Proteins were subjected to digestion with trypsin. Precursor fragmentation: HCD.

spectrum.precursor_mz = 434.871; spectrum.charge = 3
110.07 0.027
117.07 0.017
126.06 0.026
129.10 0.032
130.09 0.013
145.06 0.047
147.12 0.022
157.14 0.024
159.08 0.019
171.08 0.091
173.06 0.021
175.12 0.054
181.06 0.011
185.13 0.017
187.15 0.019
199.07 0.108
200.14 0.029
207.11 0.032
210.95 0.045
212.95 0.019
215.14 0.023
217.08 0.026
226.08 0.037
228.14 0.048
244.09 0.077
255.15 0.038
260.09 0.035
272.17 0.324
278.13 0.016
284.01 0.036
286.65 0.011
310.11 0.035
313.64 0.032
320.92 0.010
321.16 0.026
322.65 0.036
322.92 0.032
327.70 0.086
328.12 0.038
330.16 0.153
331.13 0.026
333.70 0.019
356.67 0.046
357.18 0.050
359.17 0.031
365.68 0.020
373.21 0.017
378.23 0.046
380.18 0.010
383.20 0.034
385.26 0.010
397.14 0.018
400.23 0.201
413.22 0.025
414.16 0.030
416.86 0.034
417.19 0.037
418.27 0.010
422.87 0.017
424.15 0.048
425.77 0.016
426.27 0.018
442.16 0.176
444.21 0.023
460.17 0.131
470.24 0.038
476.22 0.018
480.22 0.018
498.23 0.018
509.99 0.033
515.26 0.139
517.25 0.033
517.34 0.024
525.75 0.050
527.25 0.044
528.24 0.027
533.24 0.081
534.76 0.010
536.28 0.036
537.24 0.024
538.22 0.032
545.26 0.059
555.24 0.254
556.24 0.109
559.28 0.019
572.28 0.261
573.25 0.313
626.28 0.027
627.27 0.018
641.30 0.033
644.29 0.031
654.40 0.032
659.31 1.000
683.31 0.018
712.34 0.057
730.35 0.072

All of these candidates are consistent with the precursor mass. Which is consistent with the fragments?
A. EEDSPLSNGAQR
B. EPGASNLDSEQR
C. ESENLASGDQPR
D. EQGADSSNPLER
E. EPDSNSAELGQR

Choose C, ESENLASGDQPR. Matches (b and y ions) = 1 for A, 2 for B, 14 for C, 1 for D and 1 for E.

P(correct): 99%
Assignments: 117.07 (internal-SG-CO); 145.06 (internal-SG); 157.14 (internal-LA-CO); 159.08 (internal-AS); 173.06 (internal-GD); 175.12 (y1); 185.13 (internal-LA); 199.07 (b2-H2O); 200.14 (internal-NL-CO); 217.08 (b2); 226.08 (internal-EN-H2O); 228.14 (internal-NL); 244.09 (internal-EN); 255.15 (y2-NH3); 260.09 (internal-SGD); 272.17 (y2); 278.13 (y5-NH3 2+); 286.65 (y5 2+); 321.16 (y6-H2O 2+); 328.12 (b3-H2O); 330.16 (y6 2+); 331.13 (internal-SEN); 356.67 (y7-H2O 2+); 357.18 (internal-ENL); 365.68 (y7 2+); 383.20 (y3-NH3); 400.23 (y3); 413.22 (y8-H2O 2+); 442.16 (b4-H2O); 444.21 (internal-SENL); 460.17 (b4); 470.24 (y9-H2O 2+); 498.23 (y4-NH3); 515.26 (y4); 534.76 (y10-H2O 2+); 545.26 (a5); 555.24 (b5-H2O); 572.28 (y5); 573.25 (b5); 626.28 (b6-H2O); 641.30 (y6-H2O); 644.29 (b6); 659.31 (y6); 712.34 (y7-H2O); 730.35 (y7)